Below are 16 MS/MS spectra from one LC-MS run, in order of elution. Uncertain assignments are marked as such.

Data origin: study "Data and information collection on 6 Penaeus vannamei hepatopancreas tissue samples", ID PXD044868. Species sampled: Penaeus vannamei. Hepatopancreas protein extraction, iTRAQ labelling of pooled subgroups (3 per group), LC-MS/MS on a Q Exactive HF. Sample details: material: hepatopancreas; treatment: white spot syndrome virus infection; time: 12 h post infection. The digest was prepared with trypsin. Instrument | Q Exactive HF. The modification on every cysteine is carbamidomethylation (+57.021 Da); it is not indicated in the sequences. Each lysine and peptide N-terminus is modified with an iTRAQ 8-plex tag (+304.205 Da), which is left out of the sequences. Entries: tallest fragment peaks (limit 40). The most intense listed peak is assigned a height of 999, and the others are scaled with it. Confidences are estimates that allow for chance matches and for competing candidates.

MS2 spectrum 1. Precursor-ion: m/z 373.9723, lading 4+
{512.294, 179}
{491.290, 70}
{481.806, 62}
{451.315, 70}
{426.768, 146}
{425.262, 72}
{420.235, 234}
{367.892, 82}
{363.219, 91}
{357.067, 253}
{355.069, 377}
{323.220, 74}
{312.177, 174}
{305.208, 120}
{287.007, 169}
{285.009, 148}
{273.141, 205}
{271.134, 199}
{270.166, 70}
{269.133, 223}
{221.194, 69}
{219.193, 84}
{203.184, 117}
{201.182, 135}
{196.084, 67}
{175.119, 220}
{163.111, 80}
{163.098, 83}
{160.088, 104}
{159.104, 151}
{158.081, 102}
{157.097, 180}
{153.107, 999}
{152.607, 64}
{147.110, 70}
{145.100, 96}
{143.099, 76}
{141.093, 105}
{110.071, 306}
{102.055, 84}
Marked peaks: y1 +R = 175.119; y2 +H = 312.177; y3 +I = 425.262; y4 +S = 512.294; b1 +D = 420.235; b2++ +K = 426.768; b3++ +E = 491.290; imm(E) = 102.055; imm(H) = 110.071
Putative peptide: DKESIHR, probability 99%
Modifications: only the fixed ones
Intensity explained: 24%
Cleavages seen: 6 of 6
Precursor neutral mass: 1491.860 Da
Order not shown by the fragments: none

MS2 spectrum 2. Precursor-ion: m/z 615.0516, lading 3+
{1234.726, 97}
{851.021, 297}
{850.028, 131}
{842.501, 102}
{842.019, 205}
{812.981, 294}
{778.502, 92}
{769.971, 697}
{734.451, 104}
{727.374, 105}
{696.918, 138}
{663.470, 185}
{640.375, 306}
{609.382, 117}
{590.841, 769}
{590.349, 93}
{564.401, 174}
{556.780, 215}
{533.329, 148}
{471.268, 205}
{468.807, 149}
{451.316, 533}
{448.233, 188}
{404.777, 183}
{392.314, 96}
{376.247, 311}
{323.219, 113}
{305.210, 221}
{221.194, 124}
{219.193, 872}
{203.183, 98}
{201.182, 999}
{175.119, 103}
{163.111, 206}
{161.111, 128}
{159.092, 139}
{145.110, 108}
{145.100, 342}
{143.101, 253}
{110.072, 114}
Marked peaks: y1 +K = 451.316; y2 +I = 564.401; y3 +V = 663.470; y4 +D = 778.502; y7++ +KQE = 734.451; b1 +A = 376.247; b2++ +K = 404.777; b3++ +Q = 468.807; b4++ +E = 533.329; b5++ +D = 590.841; b6++ +V = 640.375; b7++ +I = 696.918; tag ion = 305.210
Putative peptide: AKQEDVIK, probability 99%
Modifications: only the fixed ones
Intensity explained: 34%
Cleavages seen: 7 of 7
Protein's organism: Penaeus vannamei
Precursor neutral mass: 1842.133 Da
Order not shown by the fragments: none

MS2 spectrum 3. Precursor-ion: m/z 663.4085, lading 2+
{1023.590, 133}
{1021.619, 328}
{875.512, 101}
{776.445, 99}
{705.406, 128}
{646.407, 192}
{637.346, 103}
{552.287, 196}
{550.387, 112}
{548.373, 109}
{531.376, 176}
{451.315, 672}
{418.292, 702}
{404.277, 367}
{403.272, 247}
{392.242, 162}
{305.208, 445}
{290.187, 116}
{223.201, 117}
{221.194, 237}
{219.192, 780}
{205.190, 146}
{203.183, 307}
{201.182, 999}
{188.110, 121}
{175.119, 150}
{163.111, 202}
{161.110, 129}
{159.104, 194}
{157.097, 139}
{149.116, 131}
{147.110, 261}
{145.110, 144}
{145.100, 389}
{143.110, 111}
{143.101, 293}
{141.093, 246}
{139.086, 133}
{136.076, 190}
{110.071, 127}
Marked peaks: y1 +K = 451.315; y2 +V = 550.387; b1 +S = 392.242; b4 +VVD = 705.406; b5 +A = 776.445; b6 +V = 875.512
Putative peptide: SVVDAVK, probability 90%
Modifications: only the fixed ones
Intensity explained: 13%
Cleavages seen: 4 of 6
Protein's organism: Penaeus vannamei
Precursor neutral mass: 1324.802 Da
Order not shown by the fragments: V2-D4

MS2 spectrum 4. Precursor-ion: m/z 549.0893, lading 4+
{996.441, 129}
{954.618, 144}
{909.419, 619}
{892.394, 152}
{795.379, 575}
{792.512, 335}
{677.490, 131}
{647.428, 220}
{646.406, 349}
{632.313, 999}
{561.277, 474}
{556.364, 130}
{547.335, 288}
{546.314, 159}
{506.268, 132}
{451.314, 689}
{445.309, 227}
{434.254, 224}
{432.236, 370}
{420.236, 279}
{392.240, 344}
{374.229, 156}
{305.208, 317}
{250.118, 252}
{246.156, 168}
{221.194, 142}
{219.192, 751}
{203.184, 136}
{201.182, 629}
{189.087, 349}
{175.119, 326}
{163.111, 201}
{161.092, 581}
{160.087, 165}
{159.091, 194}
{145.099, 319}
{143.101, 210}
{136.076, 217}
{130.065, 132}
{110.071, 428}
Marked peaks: y1 +K = 451.314; y4++ +VEK = 556.364; b1 +E = 434.254; b2 +I = 547.335; b3 +V = 646.406; imm(H) = 110.071; tag ion = 305.208
Putative peptide: EIVIEGHVEKK, probability 99%
Modifications: only the fixed ones
Intensity explained: 19%
Cleavages seen: 5 of 10
Protein's organism: Penaeus vannamei
Precursor neutral mass: 2192.328 Da
Order not shown by the fragments: I4-H7, V8-K10

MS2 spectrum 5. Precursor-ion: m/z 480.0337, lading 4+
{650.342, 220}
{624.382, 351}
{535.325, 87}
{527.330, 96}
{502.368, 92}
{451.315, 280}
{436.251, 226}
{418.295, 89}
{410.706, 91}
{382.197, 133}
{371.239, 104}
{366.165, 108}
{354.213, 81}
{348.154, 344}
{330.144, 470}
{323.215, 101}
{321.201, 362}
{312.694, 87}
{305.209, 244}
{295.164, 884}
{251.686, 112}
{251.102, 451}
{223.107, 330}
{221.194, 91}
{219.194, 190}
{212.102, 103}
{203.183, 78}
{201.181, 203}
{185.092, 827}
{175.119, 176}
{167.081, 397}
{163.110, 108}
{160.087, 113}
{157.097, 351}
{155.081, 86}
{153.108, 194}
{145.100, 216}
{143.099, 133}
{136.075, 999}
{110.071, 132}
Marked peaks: y1 +R = 175.119; y3 +PV = 371.239; y5 +GV = 527.330; y6 +P = 624.382; y6++ = 312.694; b1 +M = 436.251; b2 +V = 535.325; b3 +D = 650.342; y3-NH3 = 354.213
Putative peptide: MVDPNKPGVPVR, probability 90%
Modifications: only the fixed ones
Intensity explained: 15%
Cleavages seen: 7 of 11
Protein's organism: Penaeus vannamei
Precursor neutral mass: 1916.106 Da
Order not shown by the fragments: P4-K6, G8-V9, P10-V11

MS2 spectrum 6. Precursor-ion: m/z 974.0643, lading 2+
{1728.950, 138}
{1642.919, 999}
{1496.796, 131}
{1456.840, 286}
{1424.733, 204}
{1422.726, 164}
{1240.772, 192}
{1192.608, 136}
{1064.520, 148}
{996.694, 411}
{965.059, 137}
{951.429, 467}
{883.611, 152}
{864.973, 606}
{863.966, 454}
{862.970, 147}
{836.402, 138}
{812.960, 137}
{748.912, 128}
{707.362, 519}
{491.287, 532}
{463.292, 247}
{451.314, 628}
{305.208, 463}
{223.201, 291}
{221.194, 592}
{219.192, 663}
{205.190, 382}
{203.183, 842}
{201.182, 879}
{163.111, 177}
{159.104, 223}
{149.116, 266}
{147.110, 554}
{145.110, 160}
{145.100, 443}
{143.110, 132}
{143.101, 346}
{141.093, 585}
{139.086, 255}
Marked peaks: y1 +K = 451.314; y2 +K = 883.611; y3 +L = 996.694; y5 +ED = 1240.772; y7 +TD = 1456.840; b1 +W = 491.287; b3 +TD = 707.362; b4 +E = 836.402; b5 +D = 951.429; b6 +L = 1064.520; b7 +K = 1496.796; b7++ = 748.912; a1 = 463.292; p-H2O++ = 965.059; tag ion = 305.208
Putative peptide: WTDEDLKK, probability 99%
Modifications: only the fixed ones
Intensity explained: 32%
Cleavages seen: 6 of 7
Protein's organism: Penaeus vannamei
Precursor neutral mass: 1946.114 Da
Order not shown by the fragments: T2-D3

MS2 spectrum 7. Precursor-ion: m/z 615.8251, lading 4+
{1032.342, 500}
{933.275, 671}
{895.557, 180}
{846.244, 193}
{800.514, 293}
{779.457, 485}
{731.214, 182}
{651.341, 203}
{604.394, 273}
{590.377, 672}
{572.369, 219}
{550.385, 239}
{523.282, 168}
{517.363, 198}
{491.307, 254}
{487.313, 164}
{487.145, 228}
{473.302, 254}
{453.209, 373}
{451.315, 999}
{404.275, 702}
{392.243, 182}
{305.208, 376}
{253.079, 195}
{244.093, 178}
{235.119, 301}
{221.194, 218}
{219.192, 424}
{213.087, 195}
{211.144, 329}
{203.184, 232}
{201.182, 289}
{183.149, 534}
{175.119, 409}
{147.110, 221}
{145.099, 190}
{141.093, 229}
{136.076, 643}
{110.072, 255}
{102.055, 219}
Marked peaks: y1 +K = 451.315; y2 +V = 550.385; y5 +PTF = 895.557; b1 +S = 392.243; b2 +M = 523.282; b3 +Q = 651.341; imm(E) = 102.055
Putative peptide: SMQEQTEINEAPTFVK, probability 90%
Modifications: only the fixed ones
Intensity explained: 17%
Cleavages seen: 6 of 15
Precursor neutral mass: 2459.271 Da
Order not shown by the fragments: E4-A11, P12-F14

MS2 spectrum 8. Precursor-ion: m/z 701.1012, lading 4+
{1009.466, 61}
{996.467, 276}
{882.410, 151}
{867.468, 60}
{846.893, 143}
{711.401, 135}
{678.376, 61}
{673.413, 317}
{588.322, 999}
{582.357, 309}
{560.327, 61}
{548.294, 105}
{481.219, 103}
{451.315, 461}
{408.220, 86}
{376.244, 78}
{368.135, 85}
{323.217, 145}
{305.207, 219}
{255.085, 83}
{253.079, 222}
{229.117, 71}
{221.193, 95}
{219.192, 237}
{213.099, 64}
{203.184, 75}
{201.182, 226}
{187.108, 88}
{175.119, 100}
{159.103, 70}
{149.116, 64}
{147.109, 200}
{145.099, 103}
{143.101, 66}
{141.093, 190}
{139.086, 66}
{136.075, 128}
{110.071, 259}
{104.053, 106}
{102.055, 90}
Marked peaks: y1 +K = 451.315; y2 +M = 582.357; y3 +E = 711.401; b1 +A = 376.244; b3 +GD = 548.294; b8 = 1009.466; b14++ = 846.893; b15++ +A = 882.410; b17++ +LD = 996.467; imm(E) = 102.055; imm(M) = 104.053; imm(H) = 110.071
Putative peptide: AGDSSTEGFGVHNEALDVEMK, probability 90%
Modifications: only the fixed ones
Intensity explained: 34%
Cleavages seen: 9 of 20
Protein's organism: Penaeus vannamei
Precursor neutral mass: 2800.376 Da
Order not shown by the fragments: G2-D3, S4-G8, F9-E14, L16-D17

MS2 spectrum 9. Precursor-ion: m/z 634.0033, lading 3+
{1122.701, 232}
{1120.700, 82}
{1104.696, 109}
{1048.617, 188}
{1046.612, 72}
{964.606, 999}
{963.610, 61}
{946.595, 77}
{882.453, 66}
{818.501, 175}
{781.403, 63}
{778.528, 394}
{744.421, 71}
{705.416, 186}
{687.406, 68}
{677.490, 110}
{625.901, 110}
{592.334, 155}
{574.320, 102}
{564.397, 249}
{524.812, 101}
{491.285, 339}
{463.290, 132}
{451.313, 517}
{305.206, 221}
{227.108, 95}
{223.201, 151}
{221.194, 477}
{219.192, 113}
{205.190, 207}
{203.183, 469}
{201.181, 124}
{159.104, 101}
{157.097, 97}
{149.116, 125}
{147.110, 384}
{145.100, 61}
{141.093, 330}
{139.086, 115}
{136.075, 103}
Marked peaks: y1 +K = 451.313; b4 = 781.403; b5 +T = 882.453; imm(Y) = 136.075
Putative peptide: FVDDTFQEYK, probability 90%
Modifications: only the fixed ones
Intensity explained: 10%
Cleavages seen: 3 of 9
Precursor neutral mass: 1898.988 Da
Order not shown by the fragments: F1-D4, F6-Y9

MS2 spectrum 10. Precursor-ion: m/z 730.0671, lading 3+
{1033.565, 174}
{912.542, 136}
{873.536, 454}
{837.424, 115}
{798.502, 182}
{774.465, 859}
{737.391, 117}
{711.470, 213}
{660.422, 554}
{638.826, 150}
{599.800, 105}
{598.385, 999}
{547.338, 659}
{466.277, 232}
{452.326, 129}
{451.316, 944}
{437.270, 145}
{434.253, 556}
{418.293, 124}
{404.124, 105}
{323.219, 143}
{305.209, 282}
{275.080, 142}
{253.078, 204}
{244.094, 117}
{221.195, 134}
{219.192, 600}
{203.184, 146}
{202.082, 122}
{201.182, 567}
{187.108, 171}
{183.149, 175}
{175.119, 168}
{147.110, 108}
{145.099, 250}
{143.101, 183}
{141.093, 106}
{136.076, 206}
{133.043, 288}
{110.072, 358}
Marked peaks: y1 +K = 451.316; y2 +F = 598.385; y3 +L = 711.470; y4 +S = 798.502; y5 +N = 912.542; b1 +E = 434.253; b2 +L = 547.338; b3 +I = 660.422; b4 +N = 774.465; b5 +V = 873.536; b6 +C = 1033.565; internal-NS = 202.082; internal-NE = 244.094; internal-CN = 275.080; internal-CNE = 404.124; imm(C(cam)) = 133.043; tag ion = 305.209
Putative peptide: ELINVCNENSLFK, probability 99%
Modifications: only the fixed ones
Intensity explained: 59%
Cleavages seen: 11 of 12
Precursor neutral mass: 2187.179 Da
Order not shown by the fragments: N7-E8

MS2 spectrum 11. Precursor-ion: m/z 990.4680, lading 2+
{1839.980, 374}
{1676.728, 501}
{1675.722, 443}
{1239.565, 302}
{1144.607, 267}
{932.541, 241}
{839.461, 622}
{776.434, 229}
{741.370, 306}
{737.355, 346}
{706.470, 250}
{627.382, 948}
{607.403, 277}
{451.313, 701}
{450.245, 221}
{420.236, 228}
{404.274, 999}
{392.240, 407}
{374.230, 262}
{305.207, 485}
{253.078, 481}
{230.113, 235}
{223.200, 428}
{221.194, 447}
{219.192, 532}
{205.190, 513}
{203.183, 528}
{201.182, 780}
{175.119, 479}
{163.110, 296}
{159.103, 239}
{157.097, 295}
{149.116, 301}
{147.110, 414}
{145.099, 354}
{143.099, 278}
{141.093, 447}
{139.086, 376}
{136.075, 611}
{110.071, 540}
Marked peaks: y1 +R = 175.119; y3 +FQ = 450.245; y6 +GTE = 737.355; y10 = 1239.565; b1 +S = 392.240; b4 +SFD = 741.370
Putative peptide: SSFDEMIEGTEFQR, probability 90%
Modifications: only the fixed ones
Intensity explained: 12%
Cleavages seen: 5 of 13
Protein's organism: Penaeus vannamei
Precursor neutral mass: 1978.921 Da
Order not shown by the fragments: S2-D4, E5-E8, G9-E11, F12-Q13

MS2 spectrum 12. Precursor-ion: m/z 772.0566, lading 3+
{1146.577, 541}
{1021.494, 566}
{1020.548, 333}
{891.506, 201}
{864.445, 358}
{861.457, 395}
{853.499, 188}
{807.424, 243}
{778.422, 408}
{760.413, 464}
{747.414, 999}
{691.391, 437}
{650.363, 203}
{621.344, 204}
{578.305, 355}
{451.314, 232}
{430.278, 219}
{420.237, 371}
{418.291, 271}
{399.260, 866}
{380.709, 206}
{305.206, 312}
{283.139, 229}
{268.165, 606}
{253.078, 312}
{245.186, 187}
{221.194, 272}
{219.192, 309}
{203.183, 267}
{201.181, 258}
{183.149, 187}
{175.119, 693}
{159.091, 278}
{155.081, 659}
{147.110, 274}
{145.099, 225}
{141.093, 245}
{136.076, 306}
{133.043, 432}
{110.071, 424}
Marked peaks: y1 +R = 175.119; y4 +ALA = 430.278; y6 +GY = 650.363; y7 +P = 747.414; y8 +N = 861.457; y9 +C = 1021.494; b1 +D = 420.237; b3 +TG = 578.305; b4 +I = 691.391; b5 +S = 778.422; b6 +I = 891.506; b7 +E = 1020.548; b5-H2O = 760.413; internal-PG = 155.081; imm(C(cam)) = 133.043; imm(Y) = 136.076
Putative peptide: DTGISIECLCNPGYALAR, probability 99%
Modifications: only the fixed ones
Intensity explained: 48%
Cleavages seen: 12 of 17
Precursor neutral mass: 2313.148 Da
Order not shown by the fragments: T2-G3, C8-L9, G13-Y14, A15-A17

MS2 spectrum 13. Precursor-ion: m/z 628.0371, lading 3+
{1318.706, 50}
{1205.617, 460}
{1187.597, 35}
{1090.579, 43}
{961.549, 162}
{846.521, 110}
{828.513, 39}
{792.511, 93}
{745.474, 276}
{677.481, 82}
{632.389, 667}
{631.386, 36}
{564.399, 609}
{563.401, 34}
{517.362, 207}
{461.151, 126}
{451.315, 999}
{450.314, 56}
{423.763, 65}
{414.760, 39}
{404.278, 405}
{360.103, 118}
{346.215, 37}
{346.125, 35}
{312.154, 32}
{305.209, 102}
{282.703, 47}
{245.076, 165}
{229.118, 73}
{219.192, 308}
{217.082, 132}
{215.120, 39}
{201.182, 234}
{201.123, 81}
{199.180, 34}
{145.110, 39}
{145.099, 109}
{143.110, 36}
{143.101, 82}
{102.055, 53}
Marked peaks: y1 +K = 451.315; y2 +L = 564.399; y2++ = 282.703; y3 +L = 677.481; y4 +D = 792.511; b1 +V = 404.278; b2 +L = 517.362; b3 +D = 632.389; b4 +I = 745.474; b5 +T = 846.521; b6 +D = 961.549; b7 +E = 1090.579; b8 +D = 1205.617; b9 +L = 1318.706; b5-H2O = 828.513; b8-H2O = 1187.597; internal-LD-CO = 201.123; internal-TD = 217.082; internal-LD = 229.118; internal-DE = 245.076; internal-TDE = 346.125; internal-DED = 360.103; internal-TDED = 461.151; imm(E) = 102.055; tag ion = 305.209
Putative peptide: VLDITDEDLLK, probability 99%
Modifications: only the fixed ones
Intensity explained: 81%
Cleavages seen: 10 of 10
Protein's organism: Penaeus vannamei
Precursor neutral mass: 1881.089 Da
Order not shown by the fragments: none

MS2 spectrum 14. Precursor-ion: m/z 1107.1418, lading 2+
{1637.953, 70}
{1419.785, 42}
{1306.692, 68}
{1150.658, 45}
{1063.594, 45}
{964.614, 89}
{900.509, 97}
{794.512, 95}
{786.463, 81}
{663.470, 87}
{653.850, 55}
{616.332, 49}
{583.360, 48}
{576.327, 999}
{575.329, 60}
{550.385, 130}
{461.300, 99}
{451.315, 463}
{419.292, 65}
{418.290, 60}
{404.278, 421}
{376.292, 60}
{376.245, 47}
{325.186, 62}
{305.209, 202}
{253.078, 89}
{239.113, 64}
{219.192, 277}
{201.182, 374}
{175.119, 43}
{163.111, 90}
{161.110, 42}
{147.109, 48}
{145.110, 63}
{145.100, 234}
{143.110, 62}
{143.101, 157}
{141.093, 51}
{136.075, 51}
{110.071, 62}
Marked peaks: y1 +K = 451.315; y2 +V = 550.385; y3 +L = 663.470; y4 +M = 794.512; y6 +GI = 964.614; y12 = 1637.953; b1 +V = 404.278; b2 +G = 461.300; b3 +D = 576.327; b5 +PI = 786.463; b6 +N = 900.509; b10 = 1306.692; b11 +I = 1419.785; internal-PIN = 325.186; imm(Y) = 136.075; tag ion = 305.209
Putative peptide: VGDPINYSVGIMLVK, probability 99%
Modifications: only the fixed ones
Intensity explained: 58%
Cleavages seen: 11 of 14
Protein's organism: Penaeus vannamei
Precursor neutral mass: 2212.269 Da
Order not shown by the fragments: P4-I5, Y7-V9

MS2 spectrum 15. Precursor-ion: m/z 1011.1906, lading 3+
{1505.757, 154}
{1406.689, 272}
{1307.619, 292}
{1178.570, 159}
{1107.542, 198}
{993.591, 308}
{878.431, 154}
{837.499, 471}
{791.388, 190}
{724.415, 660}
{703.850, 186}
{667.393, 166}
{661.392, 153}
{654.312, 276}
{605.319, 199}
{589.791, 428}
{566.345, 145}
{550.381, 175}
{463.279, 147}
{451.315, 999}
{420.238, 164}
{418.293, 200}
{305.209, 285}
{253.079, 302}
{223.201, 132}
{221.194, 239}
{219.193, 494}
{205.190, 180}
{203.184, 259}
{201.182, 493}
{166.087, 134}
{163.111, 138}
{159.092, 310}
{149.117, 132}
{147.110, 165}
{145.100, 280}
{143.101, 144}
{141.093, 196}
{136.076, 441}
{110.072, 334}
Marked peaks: y1 +K = 451.315; y2 +D = 566.345; y3 +T = 667.393; y4 +G = 724.415; y5 +L = 837.499; y7 +GV = 993.591; b1 +D = 420.238; b3 +AN = 605.319; b5 +WS = 878.431; b7 +TQ = 1107.542; b8 +A = 1178.570; b9 +E = 1307.619; b10 +V = 1406.689; b11 +V = 1505.757; a2 = 463.279; imm(W) = 159.092
Putative peptide: DANWSTQAEVVM[+15.9949]SGLEGVLGTDK, probability 99%
Modifications: oxidation on M12
Intensity explained: 45%
Cleavages seen: 14 of 22
Protein's organism: Penaeus vannamei
Precursor neutral mass: 3030.550 Da
Order not shown by the fragments: A2-N3, W4-S5, T6-Q7, M12-E16, G17-V18

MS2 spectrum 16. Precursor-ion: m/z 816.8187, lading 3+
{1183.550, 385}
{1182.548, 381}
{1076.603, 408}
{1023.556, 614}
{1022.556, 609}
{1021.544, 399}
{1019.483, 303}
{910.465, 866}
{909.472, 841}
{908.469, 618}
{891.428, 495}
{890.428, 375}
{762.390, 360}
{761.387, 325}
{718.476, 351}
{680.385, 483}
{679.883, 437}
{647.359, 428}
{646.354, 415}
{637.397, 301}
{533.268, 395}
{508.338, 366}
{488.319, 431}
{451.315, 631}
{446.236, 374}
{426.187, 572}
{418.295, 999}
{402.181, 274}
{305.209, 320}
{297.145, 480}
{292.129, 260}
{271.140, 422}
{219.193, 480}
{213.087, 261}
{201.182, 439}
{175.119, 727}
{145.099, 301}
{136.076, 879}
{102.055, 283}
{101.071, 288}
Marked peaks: y1 +K = 451.315; y2 +G = 508.338; b1 +I = 418.295; imm(Q) = 101.071; imm(E) = 102.055
Putative peptide: IVTANNLDNVVEIIQGK, probability 60% / LSLLLVCVAVASGNPAAGK, probability 5%
The fragments do not clearly separate these candidates.
Precursor neutral mass: 2447.434 Da